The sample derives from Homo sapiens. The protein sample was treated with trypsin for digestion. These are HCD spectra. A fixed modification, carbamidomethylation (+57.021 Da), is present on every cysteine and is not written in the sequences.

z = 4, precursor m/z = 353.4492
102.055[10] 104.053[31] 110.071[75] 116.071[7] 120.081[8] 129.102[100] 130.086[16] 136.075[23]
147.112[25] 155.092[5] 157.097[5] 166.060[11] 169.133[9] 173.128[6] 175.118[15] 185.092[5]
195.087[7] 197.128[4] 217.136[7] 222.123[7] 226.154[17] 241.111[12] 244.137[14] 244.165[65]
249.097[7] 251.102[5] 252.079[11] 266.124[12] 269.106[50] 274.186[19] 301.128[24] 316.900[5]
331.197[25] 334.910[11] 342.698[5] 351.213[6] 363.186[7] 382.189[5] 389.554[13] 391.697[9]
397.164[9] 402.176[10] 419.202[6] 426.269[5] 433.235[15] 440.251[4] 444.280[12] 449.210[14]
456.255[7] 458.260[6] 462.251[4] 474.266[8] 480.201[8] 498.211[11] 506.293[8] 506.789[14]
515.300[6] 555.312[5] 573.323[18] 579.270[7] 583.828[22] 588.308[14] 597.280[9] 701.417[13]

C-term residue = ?
That is lysine (K).

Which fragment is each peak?
- y_1, 147.112
- y_2, 244.165
- y_3, 331.197
- y_4, 444.280
- y_5, 573.323
- y_6, 701.417
- y_6++, 351.213
- y_9++, 515.300
- y_10++, 583.828
- y_10+++, 389.554
- y_11+++, 433.235
- b_3, 382.189
- y_1-H2O, 129.102
- y_1-NH3, 130.086
- y_2-H2O, 226.154
- y_3-H2O++, 157.097
- y_4-H2O, 426.269
- y_5-H2O, 555.312
- y_6-NH3++, 342.698
- y_9-H2O++, 506.293
- y_9-NH3++, 506.789
- a_2, 217.136
- int. SP, 185.092
- int. MH-CO, 241.111
- int. HQ, 266.124
- int. MH, 269.106
- int. MHQ, 397.164
- int. TVKE, 458.260
- int. MHQT, 498.211
- Imm-E, 102.055
- Imm-M, 104.053
- Imm-H, 110.071

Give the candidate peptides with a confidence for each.
IMHQTVKELSPK
Reliability: 0.99

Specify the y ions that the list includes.
y1, y2, y3, y4, y5, y6, y9, y10 and y11.